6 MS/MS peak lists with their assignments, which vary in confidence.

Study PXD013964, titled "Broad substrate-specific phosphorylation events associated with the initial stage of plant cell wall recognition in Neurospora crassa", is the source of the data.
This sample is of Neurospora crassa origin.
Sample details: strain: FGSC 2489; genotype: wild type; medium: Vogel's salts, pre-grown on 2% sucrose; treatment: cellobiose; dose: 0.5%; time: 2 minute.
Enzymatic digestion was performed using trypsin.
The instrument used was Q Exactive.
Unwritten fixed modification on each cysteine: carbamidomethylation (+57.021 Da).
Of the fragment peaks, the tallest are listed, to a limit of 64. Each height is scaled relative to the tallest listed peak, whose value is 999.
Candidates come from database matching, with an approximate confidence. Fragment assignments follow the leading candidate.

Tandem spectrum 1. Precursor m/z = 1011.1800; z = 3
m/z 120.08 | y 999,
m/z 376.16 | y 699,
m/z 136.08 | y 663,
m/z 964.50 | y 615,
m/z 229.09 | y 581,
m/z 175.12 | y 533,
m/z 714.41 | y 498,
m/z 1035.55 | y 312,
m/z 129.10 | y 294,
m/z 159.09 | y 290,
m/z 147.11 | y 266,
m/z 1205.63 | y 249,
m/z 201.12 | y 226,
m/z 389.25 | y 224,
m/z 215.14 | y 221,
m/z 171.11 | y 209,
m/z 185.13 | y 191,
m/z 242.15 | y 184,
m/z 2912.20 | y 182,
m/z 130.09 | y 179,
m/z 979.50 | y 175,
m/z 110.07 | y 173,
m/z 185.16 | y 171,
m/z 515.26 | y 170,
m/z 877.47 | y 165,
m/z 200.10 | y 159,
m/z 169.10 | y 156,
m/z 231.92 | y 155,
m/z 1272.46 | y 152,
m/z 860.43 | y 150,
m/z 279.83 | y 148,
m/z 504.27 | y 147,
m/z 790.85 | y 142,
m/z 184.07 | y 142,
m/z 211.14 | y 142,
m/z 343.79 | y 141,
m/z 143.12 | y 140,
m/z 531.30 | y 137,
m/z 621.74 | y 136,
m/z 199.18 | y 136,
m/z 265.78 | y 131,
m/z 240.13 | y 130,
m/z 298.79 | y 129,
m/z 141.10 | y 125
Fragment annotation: 120.08 = immonium F | 136.08 = immonium Y | 143.12 = int LG-CO | 159.09 = immonium W | 171.11 = int LG | 175.12 = y(1)+ | 185.13 = int LA | 200.10 = int AAG | 201.12 = int VT | 211.14 = int PL | 215.14 = int TI | 229.09 = b(2)+ | 242.15 = int ALG | 376.16 = b(3)+ | 389.25 = y(3)+ | 504.27 = y(4)+ | 714.41 = y(6)+ | 877.47 = y(7)+ | 964.50 = y(8)+
Call: NNFLASFALGWCVTTAAGIASYPLDTIR with an M+2 precursor - 0.90
Modifications: only the fixed ones; Explained intensity: 62%; Precursor neutral mass: 3030.518 Da (M+2 peak)

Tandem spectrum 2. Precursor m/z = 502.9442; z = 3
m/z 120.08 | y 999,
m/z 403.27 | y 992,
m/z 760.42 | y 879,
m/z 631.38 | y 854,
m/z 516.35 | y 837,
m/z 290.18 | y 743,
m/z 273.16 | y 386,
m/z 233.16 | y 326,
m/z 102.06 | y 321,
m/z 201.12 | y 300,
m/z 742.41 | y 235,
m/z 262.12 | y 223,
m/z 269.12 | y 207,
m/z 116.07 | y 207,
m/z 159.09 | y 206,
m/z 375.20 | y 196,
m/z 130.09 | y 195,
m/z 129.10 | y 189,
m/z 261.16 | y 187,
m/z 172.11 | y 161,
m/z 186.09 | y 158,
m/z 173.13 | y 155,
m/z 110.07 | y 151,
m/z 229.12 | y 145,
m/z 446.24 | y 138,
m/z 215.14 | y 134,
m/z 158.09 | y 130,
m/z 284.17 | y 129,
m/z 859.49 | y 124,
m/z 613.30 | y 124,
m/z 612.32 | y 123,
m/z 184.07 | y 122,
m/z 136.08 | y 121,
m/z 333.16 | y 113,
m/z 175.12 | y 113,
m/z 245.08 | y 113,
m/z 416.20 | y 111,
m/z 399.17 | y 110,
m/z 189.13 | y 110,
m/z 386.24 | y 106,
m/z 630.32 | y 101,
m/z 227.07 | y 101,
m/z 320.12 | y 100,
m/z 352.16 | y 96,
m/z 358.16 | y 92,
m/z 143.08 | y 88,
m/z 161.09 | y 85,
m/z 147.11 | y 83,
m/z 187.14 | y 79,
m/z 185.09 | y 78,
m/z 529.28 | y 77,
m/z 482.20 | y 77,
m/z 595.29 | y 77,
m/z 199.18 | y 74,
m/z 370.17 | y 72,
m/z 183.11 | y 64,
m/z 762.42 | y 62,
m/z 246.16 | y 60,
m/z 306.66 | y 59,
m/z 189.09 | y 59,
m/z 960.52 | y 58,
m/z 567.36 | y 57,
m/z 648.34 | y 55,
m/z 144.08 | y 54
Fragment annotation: 102.06 = immonium E | 120.08 = immonium F | 158.09 = int NA-CO | 172.11 = y(1)-NH3+ | 173.13 = int TV-CO | 183.11 = int TV-H2O | 186.09 = int NA | 187.14 = int IT-CO | 189.13 = y(1)+ | 201.12 = int TV | 215.14 = int IT | 227.07 = int ED-H2O | 229.12 = int VE | 233.16 = a(2)+ | 245.08 = int ED | 261.16 = b(2)+ | 262.12 = int FN | 273.16 = y(2)-NH3+ | 290.18 = y(2)+ | 333.16 = int FNA | 358.16 = int EDL | 375.20 = b(3)+ | 386.24 = y(3)-NH3+ | 403.27 = y(3)+ | 446.24 = b(4)+ | 516.35 = y(4)+ | 529.28 = b(5)-H2O+ | 630.32 = b(6)-H2O+ | 631.38 = y(5)+ | 648.34 = b(6)+ | 742.41 = y(6)-H2O+ | 760.42 = y(6)+ | 859.49 = y(7)+
Call: LFNATTVEDLITR[Methyl] - 0.90
Modifications: methylation on R13; Explained intensity: 74%; Precursor neutral mass: 1505.811 Da

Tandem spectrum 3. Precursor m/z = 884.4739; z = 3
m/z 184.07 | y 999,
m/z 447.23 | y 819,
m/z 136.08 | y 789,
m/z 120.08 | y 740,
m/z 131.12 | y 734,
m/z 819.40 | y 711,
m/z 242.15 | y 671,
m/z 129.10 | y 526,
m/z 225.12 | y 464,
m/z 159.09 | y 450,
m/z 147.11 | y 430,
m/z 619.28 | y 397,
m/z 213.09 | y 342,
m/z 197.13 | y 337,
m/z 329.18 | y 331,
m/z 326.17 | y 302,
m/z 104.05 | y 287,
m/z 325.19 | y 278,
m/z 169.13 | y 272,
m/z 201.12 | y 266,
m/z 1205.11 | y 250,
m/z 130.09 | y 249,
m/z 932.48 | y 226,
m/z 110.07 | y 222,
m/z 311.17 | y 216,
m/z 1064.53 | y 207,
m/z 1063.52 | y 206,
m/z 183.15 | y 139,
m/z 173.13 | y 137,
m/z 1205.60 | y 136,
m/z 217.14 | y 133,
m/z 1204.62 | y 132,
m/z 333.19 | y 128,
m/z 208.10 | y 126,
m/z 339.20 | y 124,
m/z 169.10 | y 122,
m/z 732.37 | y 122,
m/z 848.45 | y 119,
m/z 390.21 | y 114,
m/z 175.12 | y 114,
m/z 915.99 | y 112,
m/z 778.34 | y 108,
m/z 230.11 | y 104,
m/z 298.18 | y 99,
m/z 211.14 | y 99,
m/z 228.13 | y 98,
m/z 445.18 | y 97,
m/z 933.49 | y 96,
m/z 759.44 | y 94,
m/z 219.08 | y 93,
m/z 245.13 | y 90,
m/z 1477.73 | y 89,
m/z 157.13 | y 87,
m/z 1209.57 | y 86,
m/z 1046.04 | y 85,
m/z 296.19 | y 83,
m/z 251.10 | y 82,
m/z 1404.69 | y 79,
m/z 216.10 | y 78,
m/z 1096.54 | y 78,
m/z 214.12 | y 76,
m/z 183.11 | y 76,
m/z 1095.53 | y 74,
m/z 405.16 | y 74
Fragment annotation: 104.05 = immonium M | 120.08 = immonium F | 129.10 = y(1)-H2O+ | 130.09 = y(1)-NH3+ | 147.11 = y(1)+ | 159.09 = immonium W | 173.13 = int IS-CO | 183.11 = int IS-H2O | 183.15 = int PI-CO | 201.12 = int IS | 211.14 = int PI | 214.12 = int VN | 216.10 = int QS | 217.14 = int IM-CO | 219.08 = int SM | 225.12 = b(2)-NH3+ | 242.15 = b(2)+ | 245.13 = int IM | 298.18 = int PIS | 311.17 = b(3)-H2O+ | 329.18 = b(3)+ | 333.19 = y(2)+ | 390.21 = y(3)+ | 447.23 = y(4)+ | 619.28 = y(6)+ | 732.37 = y(7)+ | 819.40 = y(8)+ | 932.48 = y(9)+ | 933.49 = b(8)+ | 1063.52 = y(10)+ | 1064.53 = y(10)+ 13C | 1204.62 = y(22)++
Call: LQSMVNFLRPISSIMISIGDGGWK with an M+2 precursor - 0.98
Modifications: none; Explained intensity: 57%; Precursor neutral mass: 2650.400 Da (M+2 peak)

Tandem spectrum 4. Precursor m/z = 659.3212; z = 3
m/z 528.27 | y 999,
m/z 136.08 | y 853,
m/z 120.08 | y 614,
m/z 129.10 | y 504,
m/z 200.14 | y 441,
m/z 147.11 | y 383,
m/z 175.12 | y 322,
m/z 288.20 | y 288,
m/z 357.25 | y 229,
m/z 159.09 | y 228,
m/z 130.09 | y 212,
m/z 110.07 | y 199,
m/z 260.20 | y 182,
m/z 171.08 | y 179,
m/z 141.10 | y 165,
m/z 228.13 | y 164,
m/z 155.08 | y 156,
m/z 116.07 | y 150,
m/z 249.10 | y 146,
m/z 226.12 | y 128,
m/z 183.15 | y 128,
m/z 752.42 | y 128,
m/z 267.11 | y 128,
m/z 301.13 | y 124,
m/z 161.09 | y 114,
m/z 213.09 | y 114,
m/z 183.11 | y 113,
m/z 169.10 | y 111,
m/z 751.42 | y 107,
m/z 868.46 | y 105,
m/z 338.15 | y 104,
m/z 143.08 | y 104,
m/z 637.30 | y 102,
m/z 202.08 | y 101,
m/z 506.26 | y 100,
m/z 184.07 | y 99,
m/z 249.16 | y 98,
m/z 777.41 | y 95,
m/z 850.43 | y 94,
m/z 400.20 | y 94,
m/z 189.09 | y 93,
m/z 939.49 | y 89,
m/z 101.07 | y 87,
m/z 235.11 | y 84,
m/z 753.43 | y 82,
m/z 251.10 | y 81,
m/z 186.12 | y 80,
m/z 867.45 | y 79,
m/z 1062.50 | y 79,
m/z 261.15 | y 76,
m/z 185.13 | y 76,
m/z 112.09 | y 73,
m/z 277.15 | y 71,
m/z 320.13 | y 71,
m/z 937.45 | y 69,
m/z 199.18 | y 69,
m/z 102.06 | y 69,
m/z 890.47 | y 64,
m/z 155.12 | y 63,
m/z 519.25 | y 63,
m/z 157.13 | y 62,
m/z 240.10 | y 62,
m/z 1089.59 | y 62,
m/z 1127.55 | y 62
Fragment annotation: 101.07 = immonium Q | 120.08 = immonium F | 129.10 = y(1)-H2O+ | 130.09 = y(1)-NH3+ | 136.08 = immonium Y | 147.11 = y(1)+ | 159.09 = immonium W | 183.11 = b(2)-NH3+ | 200.14 = b(2)+ | 261.15 = y(2)+ | 519.25 = y(4)-NH3+ | 850.43 = y(6)+ | 1062.50 = y(8)+
Call: AKDYSALYPDWQQFNK with an M+2 precursor - 0.50; alternatively something unlisted - 0.50
Precursor neutral mass: 1974.942 Da (M+2 peak)

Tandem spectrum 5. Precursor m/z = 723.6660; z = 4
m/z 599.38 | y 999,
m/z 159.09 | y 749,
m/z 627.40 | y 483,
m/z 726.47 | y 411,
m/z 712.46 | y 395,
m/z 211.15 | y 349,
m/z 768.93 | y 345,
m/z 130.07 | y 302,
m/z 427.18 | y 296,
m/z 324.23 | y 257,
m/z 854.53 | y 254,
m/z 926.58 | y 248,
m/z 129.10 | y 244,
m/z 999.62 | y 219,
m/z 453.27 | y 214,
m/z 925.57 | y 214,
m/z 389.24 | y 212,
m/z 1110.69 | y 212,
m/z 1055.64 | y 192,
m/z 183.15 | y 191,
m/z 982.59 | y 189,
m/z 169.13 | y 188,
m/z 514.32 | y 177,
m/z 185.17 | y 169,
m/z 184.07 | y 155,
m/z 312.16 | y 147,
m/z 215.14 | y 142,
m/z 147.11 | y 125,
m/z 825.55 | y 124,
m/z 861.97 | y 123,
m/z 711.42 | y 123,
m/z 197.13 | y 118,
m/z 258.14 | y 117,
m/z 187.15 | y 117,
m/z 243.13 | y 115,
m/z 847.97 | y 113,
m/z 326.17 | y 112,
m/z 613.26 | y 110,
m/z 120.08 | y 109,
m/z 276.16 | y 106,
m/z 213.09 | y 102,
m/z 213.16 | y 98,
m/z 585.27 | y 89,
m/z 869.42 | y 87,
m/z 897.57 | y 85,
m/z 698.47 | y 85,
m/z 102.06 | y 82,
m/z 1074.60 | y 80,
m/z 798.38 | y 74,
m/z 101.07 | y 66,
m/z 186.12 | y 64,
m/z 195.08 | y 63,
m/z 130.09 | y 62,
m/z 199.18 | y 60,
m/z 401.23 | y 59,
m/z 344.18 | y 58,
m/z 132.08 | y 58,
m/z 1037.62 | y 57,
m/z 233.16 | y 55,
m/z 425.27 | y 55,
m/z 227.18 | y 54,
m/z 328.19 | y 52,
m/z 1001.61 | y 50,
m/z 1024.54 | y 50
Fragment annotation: 101.07 = immonium Q | 102.06 = immonium E | 129.10 = y(1)-H2O+ | 130.07 = y(2)-NH3++ | 130.09 = y(1)-NH3+ | 147.11 = y(1)+ | 159.09 = immonium W | 169.13 = int PV-CO | 183.15 = int LP-CO | 185.17 = int LV-CO | 186.12 = int GK | 187.15 = int TL-CO | 197.13 = int PV | 199.18 = int LL-CO | 211.15 = int LP | 213.16 = int LV | 215.14 = int TL | 227.18 = int LL | 243.13 = int IE | 258.14 = y(2)-H2O+ | 276.16 = y(2)+ | 312.16 = int PVD | 324.23 = int LLP | 326.17 = int IET-H2O | 344.18 = int IET | 389.24 = y(3)+ | 401.23 = b(3)+ | 425.27 = int TLLP | 427.18 = int PVDD | 453.27 = int PLLE | 514.32 = b(4)+ | 599.38 = y(5)+ | 613.26 = int PVDDW | 627.40 = b(5)+ | 698.47 = a(6)+ | 711.42 = b(13)++ | 712.46 = y(6)+ | 726.47 = b(6)+ | 768.93 = b(14)++ | 825.55 = y(7)+ | 854.53 = b(7)+ | 861.97 = b(15)++ | 897.57 = a(8)+ | 925.57 = b(8)+ | 982.59 = b(9)+ | 1037.62 = y(9)-H2O+ | 1055.64 = y(9)+ | 1110.69 = b(10)+
Call: RIMLLVQAGKPVDDWIETLLPLLEK with an M+1 precursor - 0.99
Modifications: none; Explained intensity: 86%; Precursor neutral mass: 2890.635 Da (M+1 peak)

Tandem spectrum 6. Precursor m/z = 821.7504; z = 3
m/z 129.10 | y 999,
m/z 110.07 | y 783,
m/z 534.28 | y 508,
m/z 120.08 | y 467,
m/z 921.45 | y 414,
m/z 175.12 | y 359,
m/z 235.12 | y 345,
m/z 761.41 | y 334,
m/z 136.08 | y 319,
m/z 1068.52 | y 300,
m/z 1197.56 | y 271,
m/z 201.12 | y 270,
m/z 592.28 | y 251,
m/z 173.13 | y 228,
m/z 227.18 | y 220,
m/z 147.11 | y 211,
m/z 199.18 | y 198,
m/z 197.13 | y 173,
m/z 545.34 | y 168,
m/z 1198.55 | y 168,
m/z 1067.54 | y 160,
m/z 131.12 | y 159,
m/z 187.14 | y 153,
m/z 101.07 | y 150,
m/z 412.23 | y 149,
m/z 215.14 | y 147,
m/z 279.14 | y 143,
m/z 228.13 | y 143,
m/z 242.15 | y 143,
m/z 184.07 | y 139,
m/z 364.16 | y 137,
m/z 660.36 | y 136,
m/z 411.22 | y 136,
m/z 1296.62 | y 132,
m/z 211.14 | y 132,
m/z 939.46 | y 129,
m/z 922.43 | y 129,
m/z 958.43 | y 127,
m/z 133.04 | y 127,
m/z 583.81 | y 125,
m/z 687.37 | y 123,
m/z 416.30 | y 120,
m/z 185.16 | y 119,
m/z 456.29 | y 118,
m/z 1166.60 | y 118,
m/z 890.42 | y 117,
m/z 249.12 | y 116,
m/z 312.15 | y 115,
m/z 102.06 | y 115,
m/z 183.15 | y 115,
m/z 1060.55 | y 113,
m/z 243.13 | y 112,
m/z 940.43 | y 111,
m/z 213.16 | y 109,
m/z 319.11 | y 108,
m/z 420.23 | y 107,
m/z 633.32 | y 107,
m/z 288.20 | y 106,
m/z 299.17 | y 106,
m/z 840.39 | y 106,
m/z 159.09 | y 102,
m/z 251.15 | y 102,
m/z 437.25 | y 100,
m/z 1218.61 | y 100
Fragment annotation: 102.06 = immonium E | 110.07 = immonium H | 120.08 = immonium F | 129.10 = y(1)-H2O+ | 133.04 = immonium C(cam) | 147.11 = y(1)+ | 211.14 = b(2)-NH3+ | 364.16 = int PHE | 411.22 = b(7)-H2O++ | 416.30 = y(3)+ | 420.23 = b(7)++ | 534.28 = b(9)++ | 545.34 = y(4)+ | 583.81 = b(10)++ | 592.28 = int PHELD | 660.36 = y(5)+ | 761.41 = y(6)+ | 921.45 = y(7)+ | 1067.54 = b(9)+ | 1068.52 = y(8)+ | 1166.60 = b(10)+ | 1197.56 = y(9)+ | 1296.62 = y(10)+
Call: KVTFPHELDVVEFCTDELRK with an M+1 precursor - 0.99
Modifications: only the fixed ones; Explained intensity: 50%; Precursor neutral mass: 2462.229 Da (M+1 peak)